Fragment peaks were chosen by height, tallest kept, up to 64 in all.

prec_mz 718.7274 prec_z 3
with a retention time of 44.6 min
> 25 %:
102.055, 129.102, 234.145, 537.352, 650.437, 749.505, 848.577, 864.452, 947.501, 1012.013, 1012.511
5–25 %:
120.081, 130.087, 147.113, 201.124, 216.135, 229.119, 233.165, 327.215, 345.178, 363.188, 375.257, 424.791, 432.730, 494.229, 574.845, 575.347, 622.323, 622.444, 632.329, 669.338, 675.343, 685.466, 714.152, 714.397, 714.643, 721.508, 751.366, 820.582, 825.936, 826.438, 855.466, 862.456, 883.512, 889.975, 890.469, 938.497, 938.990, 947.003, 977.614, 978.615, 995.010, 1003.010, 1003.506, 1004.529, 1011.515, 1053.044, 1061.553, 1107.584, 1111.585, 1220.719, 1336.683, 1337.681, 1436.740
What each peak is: 147.113 [y1 +K] | 685.466 [y6] | 855.466 [y14^2] | 947.501 [y16^2 +PS] | 1004.529 [b17^2] | 129.102 [y1-H2O] | 130.087 [y1-NH3] | 889.975 [y15-H2O^2] | 890.469 [y15-NH3^2] | 938.497 [y16-H2O^2] | 1336.683 [b11-H2O] | 938.990 [b16-H2O^2] | 233.165 [a2] | 102.055 [E immonium] | 120.081 [F immonium] | 1337.681 [b11-H2O+i]
What it could be:
1. FIPSPLYYMIEDPKISLK - weak
Precursor neutral mass: 2153.160 Da
Probable co-eluting peptide: AVRPLIVVENGASKVTEEILEKMESK, charge 4, m/z 718.15; its peaks: 234.145 [y2] | 327.215 [b3] | 363.188 [y3] | 494.229 [y4] | 537.352 [b5] | 622.323 [y5] | 650.437 [b6] | 749.505 [b7] | 751.366 [y6] | 848.577 [b8] | 864.452 [y7] | 977.614 [b9]

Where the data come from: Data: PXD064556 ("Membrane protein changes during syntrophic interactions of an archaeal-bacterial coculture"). Organisms in this study: Nitratidesulfovibrio vulgaris str. Hildenborough and Methanococcus maripaludis S2. Conditions of this sample: treatment: monoculture; material: whole cells; medium: CCMA medium, anaerobic, 37 °C; time: stationary phase. Digestion enzyme: trypsin. For these measurements the instrument was Orbitrap Exploris 480 and fragmentation was done by HCD.